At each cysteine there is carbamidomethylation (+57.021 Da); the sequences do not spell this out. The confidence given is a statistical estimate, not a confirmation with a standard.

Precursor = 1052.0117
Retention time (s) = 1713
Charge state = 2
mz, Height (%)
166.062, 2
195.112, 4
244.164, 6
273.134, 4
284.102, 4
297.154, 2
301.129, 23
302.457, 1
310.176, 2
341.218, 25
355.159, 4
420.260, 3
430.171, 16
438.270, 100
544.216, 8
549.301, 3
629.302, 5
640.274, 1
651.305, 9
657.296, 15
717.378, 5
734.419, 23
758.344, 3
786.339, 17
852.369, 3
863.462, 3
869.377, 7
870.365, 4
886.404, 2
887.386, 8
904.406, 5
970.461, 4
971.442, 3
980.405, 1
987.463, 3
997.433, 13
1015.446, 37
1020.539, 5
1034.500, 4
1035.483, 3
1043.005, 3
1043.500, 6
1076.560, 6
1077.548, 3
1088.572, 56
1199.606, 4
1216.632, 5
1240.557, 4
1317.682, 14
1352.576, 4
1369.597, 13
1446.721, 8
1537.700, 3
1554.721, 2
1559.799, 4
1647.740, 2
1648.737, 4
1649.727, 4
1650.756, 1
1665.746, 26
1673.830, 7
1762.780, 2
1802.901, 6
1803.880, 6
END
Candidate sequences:
1. YHENLETQPQEPAQPPPK: secure
Mods: none | Calculated monoisotopic mass: 2102.0069 Da | Mass error: +0.9 ppm | Explained intensity: 89% | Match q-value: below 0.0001
Marked peaks: 195.112 (int PP), 244.164 (y2), 273.134 (a2), 297.154 (int PAQ), 301.129 (b2), 341.218 (y3), 355.159 (int PQE), 420.260 (y4-H2O), 430.171 (b3), 438.270 (y4), 544.216 (b4), 549.301 (y5-NH3), 629.302 (a5), 640.274 (b5-NH3), 651.305 (int PQEPAQ), 657.296 (b5), 734.419 (y7), 758.344 (a6), 786.339 (b6), 863.462 (y8), 869.377 (b7-H2O), 870.365 (b7-NH3), 887.386 (b7), 997.433 (b8-H2O), 1015.446 (b8), 1043.005 (precursor-H2O^2), 1043.500 (precursor-NH3^2), 1088.572 (y10), 1199.606 (y11-NH3), 1216.632 (y11), 1240.557 (b10), 1317.682 (y12), 1352.576 (b11-NH3), 1369.597 (b11), 1446.721 (y13), 1537.700 (b13), 1559.799 (y14), 1647.740 (b14-H2O), 1648.737 (b14-NH3), 1649.727 (b14-NH3 13C), 1665.746 (b14), 1673.830 (y15), 1762.780 (b15), 1802.901 (y16)

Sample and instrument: This sample is of Nasonia vitripennis origin. The proteins underwent trypsin digestion. Acquisition instrument: Q Exactive HF.